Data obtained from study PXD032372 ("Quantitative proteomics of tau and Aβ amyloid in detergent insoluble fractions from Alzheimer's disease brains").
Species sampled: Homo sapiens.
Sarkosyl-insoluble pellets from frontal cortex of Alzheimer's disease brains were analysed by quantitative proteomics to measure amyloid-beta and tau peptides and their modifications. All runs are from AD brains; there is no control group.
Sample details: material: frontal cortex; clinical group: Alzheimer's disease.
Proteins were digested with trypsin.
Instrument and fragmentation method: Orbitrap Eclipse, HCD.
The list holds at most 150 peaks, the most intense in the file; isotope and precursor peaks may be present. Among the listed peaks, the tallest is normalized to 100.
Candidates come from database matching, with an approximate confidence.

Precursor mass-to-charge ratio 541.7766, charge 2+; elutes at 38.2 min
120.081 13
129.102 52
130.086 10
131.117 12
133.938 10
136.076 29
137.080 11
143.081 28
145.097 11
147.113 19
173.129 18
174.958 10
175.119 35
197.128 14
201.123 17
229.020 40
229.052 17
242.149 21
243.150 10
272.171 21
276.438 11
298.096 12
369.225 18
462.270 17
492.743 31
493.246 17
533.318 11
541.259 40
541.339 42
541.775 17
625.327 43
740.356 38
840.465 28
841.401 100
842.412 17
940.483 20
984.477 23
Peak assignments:
imm(Y): 136.076
b2: 143.081
internal-VT-CO: 173.129
y1: 175.119
internal-VT: 201.123
b3: 242.149
y4: 462.270
parent²⁺: 541.775
y5: 625.327
y6: 740.356
y7: 841.401
y7+i: 842.412
y8: 940.483
Putative peptide: AAVTDYSVTR
Est. probability: 99%
Not ruled out: none
Mods: none
Bond coverage: 6 of 9
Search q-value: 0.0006
Specificity: one end was not made by the enzyme
Order not shown by the fragments: S7-T9